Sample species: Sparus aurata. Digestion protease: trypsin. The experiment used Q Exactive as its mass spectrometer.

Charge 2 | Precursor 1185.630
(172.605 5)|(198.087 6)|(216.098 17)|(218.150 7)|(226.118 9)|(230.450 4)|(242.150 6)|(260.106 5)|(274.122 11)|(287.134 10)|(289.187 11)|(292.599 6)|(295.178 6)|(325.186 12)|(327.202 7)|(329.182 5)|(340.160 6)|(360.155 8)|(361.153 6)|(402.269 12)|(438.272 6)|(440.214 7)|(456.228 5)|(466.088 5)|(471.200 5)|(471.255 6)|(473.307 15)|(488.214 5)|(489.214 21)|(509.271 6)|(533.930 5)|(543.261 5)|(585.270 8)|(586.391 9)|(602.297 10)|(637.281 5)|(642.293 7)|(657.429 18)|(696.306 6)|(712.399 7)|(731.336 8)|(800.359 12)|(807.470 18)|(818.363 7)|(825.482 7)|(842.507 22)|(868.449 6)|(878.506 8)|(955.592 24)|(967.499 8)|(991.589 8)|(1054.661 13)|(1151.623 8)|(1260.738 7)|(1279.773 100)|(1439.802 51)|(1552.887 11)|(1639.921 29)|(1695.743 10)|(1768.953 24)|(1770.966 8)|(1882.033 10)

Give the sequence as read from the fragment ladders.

The precursor has m/z 1185.630 and charge 2+, which gives a neutral mass of 2369.245 Da.

y ions in order from the C-terminus, measured from water plus a proton (19.018):
y2 218.150: +199.132 = tentatively A + K, order unknown
y3 289.187: +71.037 = A
y4 402.269: +113.082 = L/I
y5 473.307: +71.038 = A
y6 586.391: +113.084 = L/I
y7 657.429: +71.038 = A
y9 842.507: +185.078 = tentatively A + N, or G + Q, order unknown
y10 955.592: +113.085 = L/I
y11 1054.661: +99.069 = V
y13 1279.773: +225.112 = tentatively P + Q, order unknown
y14 1439.802: +160.029 = C(+57.02)
y15 1552.887: +113.085 = L/I
y16 1639.921: +87.034 = S
y17 1768.953: +129.032 = E
y18 1882.033: +113.080 = L/I
Delta (MH+ - last y): 488.22 = residues not identified by this step

The b-ion series, read from the N-terminus, with a start of 1.007 (one proton):
b? 274.122: +273.115 = tentatively C(+57.02) + L/I, or S + W, order unknown
b? 361.153: +87.031 = S
b? 489.214: +128.061 = Q
b? 602.297: +113.083 = L/I
b? 731.336: +129.039 = E
b? 818.363: +87.027 = S

Reading, N- to C-terminus: (273.115 Da)SQLESLC(cam)(225.112 Da)VL(185.078 Da)ALALA(199.132 Da) (unresolved stretches are given as masses). Leu and Ile weigh the same, so both are written L.

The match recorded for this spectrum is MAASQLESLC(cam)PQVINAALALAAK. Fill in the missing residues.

Gap 273.115 -> MAA (273.115)
Gap 225.112 -> PQ (225.111)
Gap 185.078 -> NA (185.080)
Gap 199.132 -> AK (199.132)
Calculated mass 2369.245 Da; observed 2369.245 Da.

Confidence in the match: high, 99%
Ion assignments: 198.087 [internal SQ-18], 216.098 [internal SQ], 218.150 [y(2)], 226.118 [internal PQ], 242.150 [internal QL], 274.122 [b(3)], 287.134 [internal ASQ], 289.187 [y(3)], 325.186 [internal PQV], 327.202 [internal VIN], 329.182 [internal SQL], 361.153 [b(4)], 402.269 [y(4)], 438.272 [internal PQVI], 471.200 [b(5)-18], 473.307 [y(5)], 489.214 [b(5)], 585.270 [b(6)-17], 586.391 [y(6)], 602.297 [b(6)], 657.429 [y(7)], 731.336 [b(7)], 800.359 [b(8)-18], 818.363 [b(8)], 825.482 [y(9)-17], 842.507 [y(9)], 955.592 [y(10)], 1054.661 [y(11)], 1279.773 [y(13)], 1439.802 [y(14)], 1552.887 [y(15)], 1639.921 [y(16)], 1768.953 [y(17)], 1882.033 [y(18)]